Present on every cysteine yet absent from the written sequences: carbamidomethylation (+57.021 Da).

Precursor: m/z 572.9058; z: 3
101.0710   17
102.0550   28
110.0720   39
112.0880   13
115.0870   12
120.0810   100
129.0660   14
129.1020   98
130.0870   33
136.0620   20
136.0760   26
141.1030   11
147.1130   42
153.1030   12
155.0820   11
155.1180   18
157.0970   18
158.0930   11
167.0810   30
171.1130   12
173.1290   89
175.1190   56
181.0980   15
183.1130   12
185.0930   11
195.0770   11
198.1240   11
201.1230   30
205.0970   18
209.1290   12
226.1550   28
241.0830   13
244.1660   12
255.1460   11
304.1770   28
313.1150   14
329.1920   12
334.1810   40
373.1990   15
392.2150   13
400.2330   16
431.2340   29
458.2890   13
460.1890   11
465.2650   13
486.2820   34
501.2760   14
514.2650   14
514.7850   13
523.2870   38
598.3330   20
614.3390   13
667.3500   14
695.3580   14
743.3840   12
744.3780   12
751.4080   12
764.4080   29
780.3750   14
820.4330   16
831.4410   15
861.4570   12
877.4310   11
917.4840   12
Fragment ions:
175.12  y1 +R
329.19  y3 +GP
400.23  y4 +A
501.28  y5 +T
598.33  y6 +P
201.12  b2 +SL
158.09  y1-NH3
255.15  y2-NH3
667.35  y7-H3PO4
334.18  y7-H3PO4^2+
764.41  y8-H3PO4
861.46  y9-H3PO4
431.23  y9-H3PO4^2+
183.11  b2-H2O
173.13  a2
112.09  imm(R-NH3)
120.08  imm(F)
Best hit: SLFGAS(ph)DPPS(ph)PTAGPR 95%
Mods: phosphorylation on S6 and phosphorylation on S10
Calculated mass: 1715.6957 Da
Precursor mass error: -0.1 ppm
Source protein: Phospholipid-binding protein (NCU02026, Q1K923)
Location: 437-452
Organism: Neurospora crassa
Measured neutral mass: 1715.696 Da
Residues whose order the peaks leave open: S1-L2, F3-S10, G14-P15

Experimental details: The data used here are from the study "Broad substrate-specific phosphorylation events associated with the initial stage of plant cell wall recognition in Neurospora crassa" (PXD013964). The sample analysed here came from Neurospora crassa. Conditions of this sample: strain: FGSC 2489; genotype: wild type; medium: Vogel's salts, pre-grown on 2% sucrose; treatment: D-glucose; dose: 2 mM; time: 2 minute; extract: IMAC phosphopeptide enrichment. Protein digestion was performed with trypsin. Which instrument? Q Exactive.